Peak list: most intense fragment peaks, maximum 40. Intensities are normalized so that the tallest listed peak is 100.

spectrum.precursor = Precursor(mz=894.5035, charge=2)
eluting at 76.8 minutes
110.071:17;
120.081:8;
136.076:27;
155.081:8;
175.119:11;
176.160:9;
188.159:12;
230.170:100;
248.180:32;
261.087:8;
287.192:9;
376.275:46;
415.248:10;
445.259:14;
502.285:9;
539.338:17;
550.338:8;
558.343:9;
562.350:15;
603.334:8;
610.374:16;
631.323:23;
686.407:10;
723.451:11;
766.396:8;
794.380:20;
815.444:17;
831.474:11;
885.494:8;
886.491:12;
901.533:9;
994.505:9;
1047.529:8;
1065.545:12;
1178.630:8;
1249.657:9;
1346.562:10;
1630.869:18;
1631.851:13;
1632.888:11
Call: [TMT6plex]-GGASEYVTALAYK[TMT6plex]
Estimated confidence: 99%
PTMs: a TMT 6/10/11-plex tag on the N-terminus and a TMT 6/10/11-plex tag on K13
Mass error: +3.0 ppm
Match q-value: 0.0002
Order taken from the database: G2-A3, V7-T8
Fragment ions:
110.071:17 ?;
120.081:8 ?;
136.076:27 immonium Y;
155.081:8 ?;
175.119:11 ?;
176.160:9 ?;
188.159:12 ?;
230.170:100 intact tag;
248.180:32 ?;
261.087:8 ?;
287.192:9 b1;
376.275:46 y1;
415.248:10 b3;
445.259:14 ?;
502.285:9 b4;
539.338:17 y2;
550.338:8 ?;
558.343:9 ?;
562.350:15 ?;
603.334:8 ?;
610.374:16 y3;
631.323:23 b5;
686.407:10 ?;
723.451:11 y4;
766.396:8 a6;
794.380:20 b6;
815.444:17 ?;
831.474:11 ?;
885.494:8 precursor-H2O++;
886.491:12 ?;
901.533:9 ?;
994.505:9 b8;
1047.529:8 b9-H2O;
1065.545:12 b9;
1178.630:8 b10;
1249.657:9 b11;
1346.562:10 ?;
1630.869:18 ?;
1631.851:13 ?;
1632.888:11 ?

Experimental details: The sample material stems from Bos taurus. Recorded for this sample: strain: Holstein; material: blood plasma. Digested with trypsin. The spectra were recorded on Q Exactive Plus.